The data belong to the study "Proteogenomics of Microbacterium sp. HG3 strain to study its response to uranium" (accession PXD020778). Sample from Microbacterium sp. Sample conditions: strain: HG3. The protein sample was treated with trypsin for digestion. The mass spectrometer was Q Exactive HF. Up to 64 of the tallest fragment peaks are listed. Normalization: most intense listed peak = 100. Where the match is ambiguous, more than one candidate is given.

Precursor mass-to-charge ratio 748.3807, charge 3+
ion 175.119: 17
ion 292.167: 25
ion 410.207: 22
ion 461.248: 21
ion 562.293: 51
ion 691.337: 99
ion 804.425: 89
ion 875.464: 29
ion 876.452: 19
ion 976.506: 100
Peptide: YKPAGTTLSNYATALETAQSR (prob. 90%)
Chemical formula: C97H155N27O34
Monoisotopic mass: 2242.1230 Da
Error: -1.2 ppm
Matched intensity: 91%
Bond coverage: 8 of 20
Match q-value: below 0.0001
Observed mass: 2242.120 Da
Peak assignments: [(175.119, "y1"), (461.248, "y4"), (562.293, "y5"), (691.337, "y6"), (804.425, "y7"), (875.464, "y8"), (976.506, "y9"), (292.167, "b2")]